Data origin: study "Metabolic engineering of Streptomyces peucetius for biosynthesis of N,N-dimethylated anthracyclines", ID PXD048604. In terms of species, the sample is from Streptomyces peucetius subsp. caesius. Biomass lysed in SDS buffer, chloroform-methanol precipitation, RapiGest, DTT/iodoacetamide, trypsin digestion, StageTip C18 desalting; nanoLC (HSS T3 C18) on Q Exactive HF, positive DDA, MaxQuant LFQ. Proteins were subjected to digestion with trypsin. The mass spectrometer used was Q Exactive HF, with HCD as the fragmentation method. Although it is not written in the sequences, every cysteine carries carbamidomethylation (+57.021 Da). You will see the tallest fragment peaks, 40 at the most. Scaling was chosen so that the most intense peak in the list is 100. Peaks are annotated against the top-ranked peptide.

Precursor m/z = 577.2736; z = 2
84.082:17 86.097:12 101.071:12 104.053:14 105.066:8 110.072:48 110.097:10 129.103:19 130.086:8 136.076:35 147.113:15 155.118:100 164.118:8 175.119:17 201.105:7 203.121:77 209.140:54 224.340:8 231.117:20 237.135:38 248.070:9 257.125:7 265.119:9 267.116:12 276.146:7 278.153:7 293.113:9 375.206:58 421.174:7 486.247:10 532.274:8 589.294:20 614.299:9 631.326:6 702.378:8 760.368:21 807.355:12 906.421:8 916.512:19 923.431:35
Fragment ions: 147.113 -> y1 +K | 278.153 -> y2 +M | 375.206 -> y3 +P | 631.326 -> y5 +QQ | 760.368 -> y6 +E | 923.431 -> y7 +Y | 231.117 -> b2 +VM | 129.103 -> y1-H2O | 130.086 -> y1-NH3 | 614.299 -> y5-NH3 | 203.121 -> a2 | 421.174 -> YEQ internal | 84.082 -> K-NH3 immonium | 101.071 -> Q immonium | 104.053 -> M immonium | 136.076 -> Y immonium
Candidate: VMYEQQPMK
How sure: 99%
Other possibilities: none found
Formula: C50H80N12O15S2
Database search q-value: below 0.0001
From protein: Cytochrome ubiquinol oxidase subunit I (OGH68_18355, A0ABY6I8A9)
Residues whose order the peaks leave open: V1-M2
Likely also present: HVTLIGPSGSGK [z=2] - 237.135 -> b2 | 532.274 -> y6 | 589.294 -> y7 | 702.378 -> y8 | 916.512 -> y10